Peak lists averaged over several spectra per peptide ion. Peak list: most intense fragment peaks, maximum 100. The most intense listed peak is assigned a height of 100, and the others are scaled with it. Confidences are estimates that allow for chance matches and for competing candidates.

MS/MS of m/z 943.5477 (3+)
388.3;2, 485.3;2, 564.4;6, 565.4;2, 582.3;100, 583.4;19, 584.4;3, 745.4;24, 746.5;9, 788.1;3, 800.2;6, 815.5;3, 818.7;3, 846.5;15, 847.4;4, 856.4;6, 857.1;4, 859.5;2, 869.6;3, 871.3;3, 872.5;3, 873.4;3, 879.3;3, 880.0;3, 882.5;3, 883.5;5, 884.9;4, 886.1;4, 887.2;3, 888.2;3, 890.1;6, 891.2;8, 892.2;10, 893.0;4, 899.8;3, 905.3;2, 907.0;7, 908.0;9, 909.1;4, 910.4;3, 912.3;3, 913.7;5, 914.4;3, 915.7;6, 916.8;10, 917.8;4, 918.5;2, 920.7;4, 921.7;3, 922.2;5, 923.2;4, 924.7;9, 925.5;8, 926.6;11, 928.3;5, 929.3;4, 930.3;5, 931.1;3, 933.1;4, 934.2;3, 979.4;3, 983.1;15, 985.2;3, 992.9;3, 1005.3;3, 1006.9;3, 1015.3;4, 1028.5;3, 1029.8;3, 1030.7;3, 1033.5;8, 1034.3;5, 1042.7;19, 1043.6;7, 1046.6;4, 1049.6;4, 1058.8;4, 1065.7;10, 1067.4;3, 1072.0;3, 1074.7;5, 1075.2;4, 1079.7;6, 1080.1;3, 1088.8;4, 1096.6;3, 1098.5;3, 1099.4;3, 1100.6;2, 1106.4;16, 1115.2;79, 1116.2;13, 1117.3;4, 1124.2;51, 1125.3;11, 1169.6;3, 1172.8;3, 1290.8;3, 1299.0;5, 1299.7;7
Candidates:
  LLATSKPLYSALAAVVLASITYPPGVGR: likely, 75%
  LLATSKPSYAALVALVLASITYPPGVGR: long shot, 10%
Fragment assignments for the first candidate:
  388.3 y4
  485.3 y5 +P
  582.3 y6 +P
  745.4 y7 +Y
  846.5 y8 +T
  1074.7 b10
  892.2 b18(2+)
  1042.7 b21(2+) +SIT
  1124.2 b22(2+) +Y
  926.6 b19-H2O(2+)
  983.1 b20-H2O(2+)
  1115.2 b22-H2O(2+)
  583.4 y6 M+1
  746.5 y7 M+1
  847.4 y8 M+1

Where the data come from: In terms of species, the sample is from Rattus norvegicus. The spectra were recorded with CID fragmentation. Fragments were measured at unit resolution, so match them within 0.5 m/z.